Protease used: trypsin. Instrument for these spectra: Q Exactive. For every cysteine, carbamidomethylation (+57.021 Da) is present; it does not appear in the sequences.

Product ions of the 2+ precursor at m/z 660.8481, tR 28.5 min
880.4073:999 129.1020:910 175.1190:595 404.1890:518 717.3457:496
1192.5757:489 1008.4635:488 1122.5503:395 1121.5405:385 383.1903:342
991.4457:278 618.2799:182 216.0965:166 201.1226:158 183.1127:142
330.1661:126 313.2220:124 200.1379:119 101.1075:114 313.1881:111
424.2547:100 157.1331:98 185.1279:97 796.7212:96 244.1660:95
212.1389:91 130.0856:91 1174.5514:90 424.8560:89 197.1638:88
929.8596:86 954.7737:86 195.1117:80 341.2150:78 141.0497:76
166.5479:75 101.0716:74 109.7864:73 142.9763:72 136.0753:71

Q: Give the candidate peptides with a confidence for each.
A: KALQYVVDNDR
Match probability: 99%
Also possible: none in contention

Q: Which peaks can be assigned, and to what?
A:
175.1190 y_1
404.1890 y_3
618.2799 y_5
717.3457 y_6
880.4073 y_7
1008.4635 y_8
1121.5405 y_9
1192.5757 y_10
200.1379 b_2
313.2220 b_3
991.4457 y_8-NH3
183.1127 b_2-NH3
424.2547 b_4-NH3
101.1075 a_1
157.1331 internal-AL-CO
185.1279 internal-AL
101.0716 imm Q
136.0753 imm Y
1122.5503 y_9 isotope

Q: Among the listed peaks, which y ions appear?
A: y1, y3, y5, y6, y7, y8, y9 and y10.

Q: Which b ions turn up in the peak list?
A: b2 and b3.

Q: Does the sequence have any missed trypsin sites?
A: missed=1; after K1.